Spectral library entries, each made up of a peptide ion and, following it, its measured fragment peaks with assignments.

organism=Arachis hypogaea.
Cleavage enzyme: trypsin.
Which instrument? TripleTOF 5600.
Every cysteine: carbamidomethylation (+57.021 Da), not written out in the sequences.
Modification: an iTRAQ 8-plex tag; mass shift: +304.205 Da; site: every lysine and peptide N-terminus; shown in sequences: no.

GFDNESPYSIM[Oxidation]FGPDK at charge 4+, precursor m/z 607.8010
106.062	13	?
110.070	21	?
136.074	38	imm(Y)
138.036	84	?
140.032	8	?
140.051	33	?
141.100	14	?
143.100	14	?
145.104	19	?
147.107	12	?
149.117	6	?
153.105	8	?
163.109	6	?
183.147	6	?
199.104	8	?
201.180	39	?
203.184	14	?
205.191	10	?
219.191	27	?
221.195	11	?
223.108	15	?
233.130	19	?
261.122	14	?
266.146	6	?
268.131	7	?
270.143	6	?
272.084	12	?
304.226	4	?
305.206	30	?
323.221	6	?
330.143	15	internal SPY-H2O
330.157	8	?
348.156	15	internal SPY
362.231	67	b1+
371.159	5	?
373.142	8	?
388.287	5	?
401.163	4	?
417.184	5	?
420.237	5	?
434.248	5	y5++
443.225	5	?
451.315	93	y1+
470.186	9	?
481.305	53	a2+
509.298	100	b2+
550.282	6	?
566.337	12	y2+
566.361	5	?
569.252	5	?
588.372	10	?
588.375	16	?
594.386	14	?
622.387	92	?
623.376	25	?
624.309	12	?
624.336	28	b3+
663.368	7	?
663.388	8	?
663.396	18	y3+
689.403	9	?
689.424	5	?
689.430	5	?
697.379	5	?
710.354	4	?
720.411	11	y4+
720.448	5	?
735.460	18	?
735.472	5	?
738.345	14	?
738.373	24	b4+
738.406	7	?
818.448	7	?
818.480	12	?
819.502	5	?
822.425	5	?
836.509	5	?
837.529	6	?
867.391	9	?
867.398	6	?
867.422	17	b5+
867.447	5	?
867.483	6	y5+
879.560	5	?
887.524	8	?
931.541	4	?
931.564	11	?
932.529	5	?
936.443	6	b6-H2O+
950.510	5	?
954.441	8	b6+
954.475	5	?
1212.672	8	?
1214.661	11	y8+
1230.658	6	?
1239.691	4	?
1265.580	5	?
1440.734	5	?
1542.814	5	?
1639.841	7	?
How sure: confident

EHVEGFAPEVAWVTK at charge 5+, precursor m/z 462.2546
110.070	38	imm(H)
130.063	23	?
132.080	34	?
136.074	11	?
141.098	9	?
142.063	11	?
143.100	11	?
145.101	12	?
147.110	11	?
153.105	9	?
159.089	100	imm(W)
175.115	10	?
186.137	11	?
187.084	25	?
199.106	21	?
201.122	13	?
201.180	33	?
203.182	16	?
213.130	10	?
219.190	23	?
227.098	26	?
229.121	9	?
241.130	9	?
304.221	8	?
305.208	13	?
326.160	5	?
326.179	5	?
327.172	5	?
333.178	4	?
348.164	4	?
353.129	4	?
376.240	6	?
397.208	6	internal APEV
405.249	3	?
406.263	9	a1+
424.278	4	?
428.738	17	?
433.254	8	?
434.231	8	?
434.251	66	b1+
435.268	5	?
436.241	6	?
451.303	23	?
451.321	23	y1+
452.278	21	?
459.263	8	?
468.260	5	?
493.266	4	b6-H2O++
502.260	18	b6++
517.333	5	?
537.301	3	?
542.298	5	?
543.307	11	?
543.333	6	?
552.347	11	?
552.368	16	y2+
553.340	11	?
555.286	4	?
562.343	4	?
564.297	6	?
570.297	5	?
571.310	84	b2+
571.334	13	?
577.292	6	b8-H2O++
577.318	13	?
590.342	6	?
633.422	4	y3-H2O+
642.384	6	a3+
650.824	5	b9++
651.423	6	y3+
660.352	7	?
670.367	10	?
670.369	15	?
670.404	7	?
711.372	3	?
766.454	2	?
771.432	2	a4+
773.457	3	?
799.407	7	?
799.431	11	b4+
799.438	10	?
838.474	2	?
856.427	5	?
856.440	43	b5+
856.475	4	?
857.456	4	?
882.462	2	?
975.489	3	?
975.508	21	?
975.532	5	?
1003.474	4	?
1003.515	14	b6+
1003.570	2	?
1004.503	5	?
1004.559	4	?
1056.535	2	b7-H2O+
1074.542	31	b7+
1074.597	4	?
1075.575	10	?
1301.636	2	?
How sure: confident

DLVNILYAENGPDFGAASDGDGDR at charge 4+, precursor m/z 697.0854
136.074	75	imm(Y)
143.100	17	?
145.098	14	?
147.105	15	?
158.091	25	y1-NH3+
175.118	58	y1+
187.139	14	?
191.104	25	?
201.181	43	?
207.112	22	?
213.087	23	?
219.190	30	?
221.195	18	?
235.104	21	?
259.089	22	?
259.100	19	?
270.104	18	?
301.114	12	internal ENG
305.210	17	intact tag
330.148	12	?
335.135	13	?
344.164	11	?
347.165	48	y3+
347.179	18	?
367.135	14	?
376.249	11	?
385.163	15	?
386.175	13	?
418.286	20	?
420.226	41	?
420.243	67	b1+
433.267	32	?
451.312	68	?
451.339	12	?
505.330	17	a2+
519.210	53	y5+
519.236	27	?
531.369	11	?
533.317	78	b2+
534.335	18	?
546.352	29	?
562.354	13	?
574.299	14	?
581.363	21	?
590.366	12	?
595.365	14	?
597.237	12	?
604.390	11	a3+
632.368	22	?
632.395	40	b3+
634.239	38	y6+
654.334	12	?
659.424	15	?
659.450	23	?
677.391	21	?
691.377	13	?
703.281	12	?
712.270	12	?
721.283	40	y7+
746.414	86	?
746.433	100	b4+
746.454	49	?
746.487	15	?
758.470	11	?
758.507	13	?
758.513	18	?
758.531	14	?
768.385	11	?
785.397	11	?
787.354	12	?
792.300	36	y8+
792.338	21	?
805.415	15	?
805.440	16	?
817.318	12	y17-NH3++
832.529	17	?
859.488	15	?
859.508	76	b5+
859.537	45	?
863.345	16	y9+
871.587	21	?
885.452	11	?
894.471	16	?
897.451	11	?
898.436	12	?
920.346	32	?
920.386	33	y10+
927.444	12	?
954.479	20	?
972.586	34	?
972.615	14	b6+
972.652	12	?
985.489	14	?
1023.545	14	?
1068.441	16	?
1139.572	13	?
1206.709	13	b8+
1336.529	14	y14+
1351.745	13	?
1687.864	20	?
How sure: confident

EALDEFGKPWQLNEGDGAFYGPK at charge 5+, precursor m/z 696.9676
103.053	10	?
125.070	14	?
127.085	15	internal GP-CO
130.064	8	?
136.075	99	imm(Y)
139.086	8	?
141.097	21	?
143.099	28	?
143.110	10	?
145.097	13	?
145.108	24	?
147.108	20	?
155.080	5	internal GP
159.088	11	?
159.103	8	?
161.108	10	?
163.108	9	?
173.053	7	?
185.054	6	?
187.126	5	?
201.182	93	?
203.183	26	?
205.191	13	?
219.192	58	?
221.195	18	?
223.202	6	?
244.090	11	internal NE
245.077	7	internal DE
256.146	34	internal PW-CO
259.097	17	?
261.099	6	?
283.141	11	?
284.140	41	internal PW
298.117	6	?
301.111	7	internal NEG
301.165	14	?
303.194	8	y3++
305.209	38	intact tag
315.141	10	?
341.114	10	?
387.210	7	?
388.283	13	?
406.257	8	a1+
412.194	34	internal PWQ
412.209	27	?
434.253	71	b1+
435.269	5	?
451.314	100	y1+
451.334	26	?
461.298	5	?
473.301	10	?
477.288	9	a2+
490.329	8	internal GK
505.292	74	b2+
525.283	10	internal PWQL
548.351	16	?
548.368	45	?
548.371	67	y2+
590.373	5	a3+
590.392	5	?
605.387	44	y3+
605.407	17	?
618.370	20	b3+
637.384	6	?
637.414	7	?
639.298	5	?
703.421	5	?
733.394	60	b4+
733.427	27	?
748.450	5	?
750.439	9	y4-H2O+
766.452	5	?
768.441	13	?
768.466	10	y4+
834.436	6	?
834.475	6	?
862.402	5	?
862.443	50	b5+
862.486	6	?
863.471	6	?
881.464	5	?
915.535	6	y5+
1009.510	11	b6+
1065.544	5	?
1065.589	9	?
1066.521	9	b7+
1066.555	12	?
1083.513	5	?
1083.565	15	?
1194.624	8	?
1279.657	5	?
1391.837	9	?
1391.879	10	?
1470.836	11	a8+
1480.818	6	b8-H2O+
1498.833	79	b8+
1500.805	5	?
1780.941	6	?
1781.988	5	b10+
1910.023	15	b11+
How sure: confident